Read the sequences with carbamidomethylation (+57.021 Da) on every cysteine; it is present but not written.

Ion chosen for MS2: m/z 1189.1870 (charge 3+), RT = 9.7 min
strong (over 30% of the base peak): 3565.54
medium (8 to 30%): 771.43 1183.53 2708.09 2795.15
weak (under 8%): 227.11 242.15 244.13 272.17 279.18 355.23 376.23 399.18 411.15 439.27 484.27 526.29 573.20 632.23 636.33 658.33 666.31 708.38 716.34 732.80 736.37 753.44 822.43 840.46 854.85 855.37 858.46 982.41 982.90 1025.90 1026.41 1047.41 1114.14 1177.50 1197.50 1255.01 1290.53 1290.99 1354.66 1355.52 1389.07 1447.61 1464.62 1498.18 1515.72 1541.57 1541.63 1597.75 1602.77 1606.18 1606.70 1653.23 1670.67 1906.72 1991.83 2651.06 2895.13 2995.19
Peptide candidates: {"LLQESTVSGAADNQTSPSAEDGTCY[Phospho]ETSARSPR": 0.60, "LLQESTVSGAADNQTSPSAEDGTCYETSARS[Phospho]PR": 0.30}
Positional isomers that this scan does not fully resolve.
Precursor neutral mass: 3564.539 Da
Interpreted peaks, assuming the first:
* 2795.15 = y26+
* 1183.53 = precursor-NH3+++
* 771.43 = b7+
* 2708.09 = y25+
* 1197.50 = y21++
* 1290.53 = y23++
* 1515.72 = b15+
* 484.27 = b4+
* 355.23 = b3+
* 982.41 = y17++
* 2995.19 = y28+
* 1025.90 = y18++
* 1541.63 = y29++
* 272.17 = y2+
* 732.80 = y12++
* 1255.01 = y22++
* 1606.18 = y30++
* 840.46 = b8-H2O+
* 858.46 = b8+
* 854.85 = y14++
* 1389.07 = y26-H2O++
* 1447.61 = y27++
* 1464.62 = y12+
* 2651.06 = y24+
* 1602.77 = b16+
* 244.13 = int VSG

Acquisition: Proteins were cut into peptides with trypsin. These spectra were measured on TripleTOF 5600.